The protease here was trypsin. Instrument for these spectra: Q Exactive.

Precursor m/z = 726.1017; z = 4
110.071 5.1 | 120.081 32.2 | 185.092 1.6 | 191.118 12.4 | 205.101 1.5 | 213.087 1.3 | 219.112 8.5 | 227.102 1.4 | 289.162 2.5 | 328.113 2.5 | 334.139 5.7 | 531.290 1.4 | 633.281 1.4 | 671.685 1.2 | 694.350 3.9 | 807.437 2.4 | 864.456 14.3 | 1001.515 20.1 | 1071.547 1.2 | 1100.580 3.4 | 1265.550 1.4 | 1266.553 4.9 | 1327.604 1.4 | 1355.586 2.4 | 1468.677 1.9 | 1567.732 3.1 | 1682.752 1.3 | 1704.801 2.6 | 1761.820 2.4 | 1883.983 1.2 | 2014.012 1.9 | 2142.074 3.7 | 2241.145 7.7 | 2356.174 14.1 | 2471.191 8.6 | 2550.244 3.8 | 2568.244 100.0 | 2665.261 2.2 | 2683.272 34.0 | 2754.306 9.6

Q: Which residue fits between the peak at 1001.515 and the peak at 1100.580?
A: Here the gap is 99.065, a match for valine (V) with its residue mass of 99.068.

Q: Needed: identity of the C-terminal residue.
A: Arginine, symbol R.

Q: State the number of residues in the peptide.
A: It has 26 residues.

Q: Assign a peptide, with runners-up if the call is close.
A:
1. FADPDDVEERPVTGC(+57.02)LVHGLYIEGGR	very strong, 99%

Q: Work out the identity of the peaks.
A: Imm-H 110.071, Imm-F 120.081, internal DP-28 185.092, a2 191.118, internal DP 213.087, b2 219.112, y3 289.162, internal DPD 328.113, b3 334.139, y5 531.290, y18^3 671.685, y6 694.350, y7 807.437, y8 864.456, y9 1001.515, y19^2 1071.547, y10 1100.580, y17 1883.983, y19 2142.074, y20 2241.145, y21 2356.174, y22 2471.191, y23-18 2550.244, y23 2568.244, y24-18 2665.261, y24 2683.272, y25 2754.306

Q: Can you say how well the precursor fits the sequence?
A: Since the calculated m/z is 726.1014, the error works out to +0.5 ppm.